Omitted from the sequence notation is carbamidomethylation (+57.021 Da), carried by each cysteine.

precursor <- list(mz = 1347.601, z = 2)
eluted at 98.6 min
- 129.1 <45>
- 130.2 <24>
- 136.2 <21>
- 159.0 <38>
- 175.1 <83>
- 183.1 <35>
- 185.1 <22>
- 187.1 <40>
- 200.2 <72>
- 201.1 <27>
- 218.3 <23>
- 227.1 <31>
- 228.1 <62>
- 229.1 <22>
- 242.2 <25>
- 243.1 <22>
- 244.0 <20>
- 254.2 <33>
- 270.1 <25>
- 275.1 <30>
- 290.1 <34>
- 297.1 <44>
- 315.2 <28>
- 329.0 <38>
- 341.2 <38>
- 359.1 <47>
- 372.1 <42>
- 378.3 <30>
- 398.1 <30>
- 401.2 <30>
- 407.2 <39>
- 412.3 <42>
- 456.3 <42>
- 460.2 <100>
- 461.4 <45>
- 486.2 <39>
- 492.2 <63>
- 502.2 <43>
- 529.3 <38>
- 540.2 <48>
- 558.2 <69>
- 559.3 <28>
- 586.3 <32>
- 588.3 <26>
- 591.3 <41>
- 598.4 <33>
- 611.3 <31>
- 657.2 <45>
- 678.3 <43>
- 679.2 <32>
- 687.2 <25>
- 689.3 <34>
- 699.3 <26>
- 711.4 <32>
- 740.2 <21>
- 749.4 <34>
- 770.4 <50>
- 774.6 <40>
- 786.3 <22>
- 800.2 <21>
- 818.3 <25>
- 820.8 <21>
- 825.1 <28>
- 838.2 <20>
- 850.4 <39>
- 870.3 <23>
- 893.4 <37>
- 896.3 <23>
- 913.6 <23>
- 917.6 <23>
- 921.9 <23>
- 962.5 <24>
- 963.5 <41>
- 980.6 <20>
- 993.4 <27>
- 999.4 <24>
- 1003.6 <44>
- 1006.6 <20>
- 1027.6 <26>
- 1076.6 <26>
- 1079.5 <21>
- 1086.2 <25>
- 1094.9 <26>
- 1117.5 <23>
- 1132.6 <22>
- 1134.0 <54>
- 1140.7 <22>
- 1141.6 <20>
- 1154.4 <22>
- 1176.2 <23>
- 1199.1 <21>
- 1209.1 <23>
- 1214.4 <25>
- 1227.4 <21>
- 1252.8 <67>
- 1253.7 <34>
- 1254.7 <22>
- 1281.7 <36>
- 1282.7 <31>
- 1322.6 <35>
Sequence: AGADGADVLVTDTWTSMGQENDGLDR 0.99
Modified residues: none; Elemental formula: C110H172N32O45S; Calculated mass: 2693.1875 Da; Cleavages seen: 15 of 25; Source protein: Ornithine carbamoyltransferase (argF, A0QYS8); Neutral mass: 2693.187 Da; Order not fixed by the main ion series: A1-G2, A6-D7, T11-W14, T15-M17, G18-Q19, N21-D22, G23-L24
Explained peaks: b2 (129.1), imm. W (159.0), y1 (175.1), b3 (200.2), y2 (290.1), b4-H2O (297.1), b4 (315.2), b5 (372.1), y4 (460.2), b7-H2O (540.2), b7 (558.2), b7 M+1 (559.3), b8 (657.2), y6 (689.3), b9 (770.4), y7 (818.3), y16(2+) (913.6), y9 (1003.6), y10-NH3 or y20-H2O(2+) (1117.5), y12 (1322.6)

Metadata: The sample was sourced from Mycolicibacterium smegmatis. Sample details: material: whole cells; medium: Middlebrook 7H9; time: mid-exponential phase (OD600 0.8); genotype: nagA deletion mutant. The sample was digested using trypsin. The instrument used was Orbitrap Fusion. Fragment m/z values are accurate only to about 0.5.